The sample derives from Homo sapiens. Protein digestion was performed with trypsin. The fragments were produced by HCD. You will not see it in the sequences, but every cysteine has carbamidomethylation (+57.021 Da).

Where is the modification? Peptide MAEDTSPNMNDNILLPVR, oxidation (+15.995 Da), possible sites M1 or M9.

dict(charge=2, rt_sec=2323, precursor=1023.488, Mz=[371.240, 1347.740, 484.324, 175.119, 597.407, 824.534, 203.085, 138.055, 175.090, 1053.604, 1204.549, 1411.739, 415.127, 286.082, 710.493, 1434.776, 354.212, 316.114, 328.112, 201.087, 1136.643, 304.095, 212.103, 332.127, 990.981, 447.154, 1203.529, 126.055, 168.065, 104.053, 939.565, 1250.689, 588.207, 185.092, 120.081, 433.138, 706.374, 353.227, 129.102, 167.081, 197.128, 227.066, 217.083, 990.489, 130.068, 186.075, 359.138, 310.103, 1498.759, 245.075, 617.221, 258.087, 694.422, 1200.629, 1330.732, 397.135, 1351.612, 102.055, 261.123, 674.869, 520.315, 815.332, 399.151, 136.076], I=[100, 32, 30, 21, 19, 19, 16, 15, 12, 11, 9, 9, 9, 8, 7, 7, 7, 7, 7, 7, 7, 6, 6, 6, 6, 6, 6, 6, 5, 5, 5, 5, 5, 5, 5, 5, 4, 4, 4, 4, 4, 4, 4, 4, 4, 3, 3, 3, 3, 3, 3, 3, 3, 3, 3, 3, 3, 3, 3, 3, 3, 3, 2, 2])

The location is M9: MAEDTSPNM[Oxidation]NDNILLPVR. Localization to M9 is in line with b_2 at 203.085, b_3 at 332.127 and y_12 at 1411.739; localization to M1 is not.

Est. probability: 0.99
Labelled peaks: imm. E at 102.055 | imm. M at 104.053 | int SP-H2O at 167.081 | a_2 at 175.090 | y_1 at 175.119 | int SP at 185.092 | int PV at 197.128 | int AE at 201.087 | b_2 at 203.085 | int PN at 212.103 | int DT at 217.083 | int ED-H2O at 227.066 | int ED at 245.075 | int AED at 316.114 | b_3 at 332.127 | y_3-H2O at 353.227 | y_3-NH3 at 354.212 | int PNM[Oxidation] at 359.138 | y_3 at 371.240 | b_4 at 447.154 | y_4 at 484.324 | int PNM[Oxidation]ND at 588.207 | y_5 at 597.407 | b_6-H2O at 617.221 | y_12++ at 706.374 | y_6 at 710.493 | y_7 at 824.534 | y_8 at 939.565 | y_9 at 1053.604 | y_10-CH4SO at 1136.643 | y_10 at 1200.629 | y_11-CH4SO at 1250.689 | y_12-CH4SO at 1347.740 | y_12 at 1411.739 | y_13-CH4SO at 1434.776 | y_13 at 1498.759